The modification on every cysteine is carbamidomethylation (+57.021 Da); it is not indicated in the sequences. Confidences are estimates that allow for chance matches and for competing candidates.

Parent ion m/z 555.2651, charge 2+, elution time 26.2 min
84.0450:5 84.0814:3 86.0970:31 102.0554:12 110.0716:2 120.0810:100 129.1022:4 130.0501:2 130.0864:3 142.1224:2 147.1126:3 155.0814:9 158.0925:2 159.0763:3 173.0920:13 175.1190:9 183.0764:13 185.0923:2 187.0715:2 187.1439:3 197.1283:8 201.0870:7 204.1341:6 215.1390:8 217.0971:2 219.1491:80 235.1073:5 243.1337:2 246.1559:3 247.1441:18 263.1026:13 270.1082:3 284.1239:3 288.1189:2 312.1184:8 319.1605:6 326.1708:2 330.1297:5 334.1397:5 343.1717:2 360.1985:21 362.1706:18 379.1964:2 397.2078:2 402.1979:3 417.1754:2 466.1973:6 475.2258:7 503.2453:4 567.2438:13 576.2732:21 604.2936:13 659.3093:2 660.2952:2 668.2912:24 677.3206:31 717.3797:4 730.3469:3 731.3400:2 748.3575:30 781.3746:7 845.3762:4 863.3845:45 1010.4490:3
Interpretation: VFDATTDNAR (0.99)
Modifications: none; Elemental formula: C46H72N14O18; Calculated monoisotopic mass: 1108.5149 Da; Precursor mass error: +0.7 ppm; Cleavages seen: 9 of 9; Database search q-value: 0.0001; Organism: Sparus aurata
Marked peaks:
mz,ion
120.0810,imm F
155.0814,internal AT-H2O
158.0925,y1-NH3
159.0763,internal DA-CO
173.0920,internal AT
175.1190,y1
187.0715,internal DA
219.1491,a2
235.1073,internal FD-CO
246.1559,y2
247.1441,b2
263.1026,internal FD
270.1082,internal DAT-H2O
288.1189,internal DAT
334.1397,internal FDA
343.1717,y3-NH3
360.1985,y3
362.1706,b3
475.2258,y4
576.2732,y5
659.3093,y6-H2O
660.2952,y6-NH3
677.3206,y6
730.3469,y7-H2O
748.3575,y7
845.3762,y8-H2O
863.3845,y8
1010.4490,y9

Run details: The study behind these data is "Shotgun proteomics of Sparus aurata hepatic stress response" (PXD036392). The sample originates from Sparus aurata. Conditions of this sample: material: liver; trial: hypoxia; time: 48 h. Protease for the digest: trypsin. Instrument for these spectra: Q Exactive.